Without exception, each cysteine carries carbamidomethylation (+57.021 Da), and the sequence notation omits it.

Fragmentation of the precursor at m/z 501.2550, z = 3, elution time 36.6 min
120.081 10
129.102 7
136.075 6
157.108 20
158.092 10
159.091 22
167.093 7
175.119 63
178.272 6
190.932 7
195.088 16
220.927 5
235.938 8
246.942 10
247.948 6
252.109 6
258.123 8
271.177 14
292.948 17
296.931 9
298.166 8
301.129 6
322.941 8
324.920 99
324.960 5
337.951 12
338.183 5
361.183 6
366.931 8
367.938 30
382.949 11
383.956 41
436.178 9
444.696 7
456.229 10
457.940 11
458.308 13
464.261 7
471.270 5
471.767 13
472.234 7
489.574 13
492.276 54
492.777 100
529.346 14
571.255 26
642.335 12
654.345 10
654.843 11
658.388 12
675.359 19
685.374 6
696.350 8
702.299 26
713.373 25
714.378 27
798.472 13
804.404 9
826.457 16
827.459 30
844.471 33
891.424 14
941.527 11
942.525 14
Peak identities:
- 675.359: y5
- 338.183: y5^2+
- 804.404: y6 +E
- 891.424: y7 +S
- 654.345: y11^2+
- 195.088: b2 +GH
- 252.109: b3 +G
- 464.261: b5 +IV
- 129.102: y1-18
- 167.093: a2
- 120.081: imm F
- 159.091: imm W
- 654.843: y11^2+ isotope
Rank 1: GHGIVFSEGERWK
Confidence: probable
Competing matches: none
Modified residues: none
Molecular formula: C68H100N20O19
Error: -2.8 ppm
Matched intensity: 13%
Backbone bonds with an ion: 6 of 12
Source protein: Cytochrome P450 2C44 (Cyp2c23, E9Q5K4)
Order taken from the database: G1-H2, I4-V5, G9-K13

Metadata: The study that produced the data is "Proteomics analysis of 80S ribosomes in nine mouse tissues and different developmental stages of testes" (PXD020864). Taxonomy: Mus musculus. Sample details: material: liver; time: adult; extract: 80S ribosome (monosome) proteins. The protease used was trypsin. Acquisition details: instrument Orbitrap Fusion Lumos, fragmentation HCD.